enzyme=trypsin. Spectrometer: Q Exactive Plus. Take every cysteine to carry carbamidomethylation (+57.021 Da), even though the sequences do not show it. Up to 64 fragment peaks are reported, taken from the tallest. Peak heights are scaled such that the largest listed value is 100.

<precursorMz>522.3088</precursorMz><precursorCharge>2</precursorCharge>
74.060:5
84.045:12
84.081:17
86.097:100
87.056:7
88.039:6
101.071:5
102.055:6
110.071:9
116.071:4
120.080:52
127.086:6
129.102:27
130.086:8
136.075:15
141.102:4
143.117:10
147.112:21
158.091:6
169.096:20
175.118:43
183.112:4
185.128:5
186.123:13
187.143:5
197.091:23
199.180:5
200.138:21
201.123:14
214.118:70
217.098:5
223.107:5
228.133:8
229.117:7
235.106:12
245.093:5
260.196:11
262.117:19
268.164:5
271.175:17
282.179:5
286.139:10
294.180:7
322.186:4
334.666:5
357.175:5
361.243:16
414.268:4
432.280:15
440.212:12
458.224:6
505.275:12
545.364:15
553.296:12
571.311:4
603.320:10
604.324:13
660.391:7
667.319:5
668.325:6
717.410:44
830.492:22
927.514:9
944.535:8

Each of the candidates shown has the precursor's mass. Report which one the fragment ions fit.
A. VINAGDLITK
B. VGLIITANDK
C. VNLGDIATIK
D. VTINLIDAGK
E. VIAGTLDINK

Answer: C (VNLGDIATIK). Compare the matched b and y ions: 4 for A, 2 for B, 10 for C, 3 for D and 2 for E.

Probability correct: 0.99
What each peak is: 74.060: imm(T), 84.081: imm(K-NH3), 86.097: imm(L/I), 87.056: imm(N), 88.039: imm(D), 129.102: y1-H2O, 130.086: y1-NH3, 147.112: y1, 185.128: int IA, 186.123: a2, 197.091: b2-NH3, 200.138: int NL-CO, 201.123: int DI-CO, 214.118: b2, 228.133: int NL, 229.117: int DI, 260.196: y2, 286.139: int LGD, 322.186: y6-NH3++, 357.175: int GDIA, 361.243: y3, 414.268: y4-H2O, 432.280: y4, 545.364: y5, 660.391: y6, 717.410: y7, 830.492: y8, 927.514: y9-NH3, 944.535: y9